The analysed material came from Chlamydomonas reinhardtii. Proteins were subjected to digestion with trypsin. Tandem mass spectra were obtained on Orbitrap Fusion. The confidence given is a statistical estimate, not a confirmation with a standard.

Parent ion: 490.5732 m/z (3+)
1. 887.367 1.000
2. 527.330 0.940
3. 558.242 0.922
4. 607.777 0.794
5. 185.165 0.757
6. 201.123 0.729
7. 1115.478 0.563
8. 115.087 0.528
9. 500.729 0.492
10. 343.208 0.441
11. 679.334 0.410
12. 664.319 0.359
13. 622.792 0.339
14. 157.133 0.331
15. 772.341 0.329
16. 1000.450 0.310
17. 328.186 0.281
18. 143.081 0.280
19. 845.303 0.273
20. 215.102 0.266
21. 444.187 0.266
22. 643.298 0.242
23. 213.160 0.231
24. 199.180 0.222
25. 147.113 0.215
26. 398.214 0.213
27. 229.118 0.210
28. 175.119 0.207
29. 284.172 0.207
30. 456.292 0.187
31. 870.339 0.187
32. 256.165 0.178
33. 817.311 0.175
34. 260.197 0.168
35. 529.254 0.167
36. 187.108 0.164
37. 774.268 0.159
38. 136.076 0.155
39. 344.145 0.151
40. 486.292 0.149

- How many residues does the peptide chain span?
  Peptide length = 13 residues.

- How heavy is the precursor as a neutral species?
  1468.698 Da, from (m/z − 1.00728) × 3.

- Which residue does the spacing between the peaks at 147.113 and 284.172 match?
  The distance between the peaks is 137.059, which fits the residue mass of histidine (H), 137.059.

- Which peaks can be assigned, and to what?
  y1 +K (147.113) | y2 +H (284.172) | y3 +N (398.214) | y4 +M (529.254) | y5 +N (643.298) | y6 +E (772.341) | y7 +D (887.367) | y7++ (444.187) | y8 +I (1000.450) | y8++ (500.729) | y9 +D (1115.478) | y9++ (558.242) | y10++ +V (607.777) | y11++ +I (664.319) | b2 +AA (143.081) | b3 +I (256.165) | y7-NH3 (870.339) | a2 (115.087) | internal-IV-CO (185.165) | internal-VD-CO (187.108) | internal-DI-CO (201.123) | internal-IV (213.160) | internal-VD (215.102) | internal-DI (229.118) | internal-IVD (328.186) | internal-DID (344.145)

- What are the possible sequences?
  AAIVDIDENMNHK - 0.99

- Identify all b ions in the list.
  b2 and b3.

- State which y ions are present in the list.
  y1, y2, y3, y4, y5, y6, y7, y8, y9, y10 and y11.